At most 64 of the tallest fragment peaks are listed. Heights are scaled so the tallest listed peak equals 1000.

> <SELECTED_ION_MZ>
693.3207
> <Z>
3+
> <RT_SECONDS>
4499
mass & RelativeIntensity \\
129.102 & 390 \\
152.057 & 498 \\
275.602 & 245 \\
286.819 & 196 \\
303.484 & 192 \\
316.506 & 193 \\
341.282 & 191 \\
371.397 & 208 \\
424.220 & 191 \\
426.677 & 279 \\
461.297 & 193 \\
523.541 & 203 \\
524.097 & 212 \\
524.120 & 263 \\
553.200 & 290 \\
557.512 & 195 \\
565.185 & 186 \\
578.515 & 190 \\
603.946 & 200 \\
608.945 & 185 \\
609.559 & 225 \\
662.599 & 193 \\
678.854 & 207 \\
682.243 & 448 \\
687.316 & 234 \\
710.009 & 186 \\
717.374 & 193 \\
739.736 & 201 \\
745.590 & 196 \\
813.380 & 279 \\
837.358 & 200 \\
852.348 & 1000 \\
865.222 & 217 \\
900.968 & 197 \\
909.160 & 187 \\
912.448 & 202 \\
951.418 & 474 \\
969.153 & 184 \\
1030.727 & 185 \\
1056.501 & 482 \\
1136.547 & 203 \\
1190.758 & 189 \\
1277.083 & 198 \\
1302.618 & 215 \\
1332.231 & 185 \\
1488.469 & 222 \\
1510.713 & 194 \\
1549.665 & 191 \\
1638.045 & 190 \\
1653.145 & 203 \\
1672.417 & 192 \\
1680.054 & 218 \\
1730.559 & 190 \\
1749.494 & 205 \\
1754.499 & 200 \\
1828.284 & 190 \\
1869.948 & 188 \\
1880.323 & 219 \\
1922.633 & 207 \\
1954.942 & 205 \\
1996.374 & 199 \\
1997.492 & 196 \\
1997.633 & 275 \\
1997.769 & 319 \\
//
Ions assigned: y3 = 424.220, y6 = 813.380, y7 = 912.448, y9 = 1056.501, b5 = 553.200, b6 = 682.243, b8 = 852.348, b8++ = 426.677, b9 = 951.418, y1-H2O = 129.102, parent-H2O+++ = 687.316
Best candidate: DHDGQELGVAGSVEM[Oxidation]LNYK, 90%
PTMs: oxidation on M15; Formula: C87H136N24O33S; Monoisotopic mass: 2076.9422 Da; Explained intensity: 28%; Cleavages seen: 8 of 18; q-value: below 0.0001; Protein match: Dynein axonemal assembly factor 10 (dnaaf10, A8J3F6); Protein positions: 300-318; Organism: Chlamydomonas reinhardtii; Precursor neutral mass: 2076.940 Da; Order taken from the database: D1-Q5, L7-G8, G11-S12, E14-L16, N17-K19

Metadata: Organism of origin: Chlamydomonas reinhardtii. Experimental condition: material: soluble secretome of mating gametes; extract: SDS-PAGE gel slice, tryptic digest. The digest was prepared with trypsin. Spectra from Orbitrap Fusion.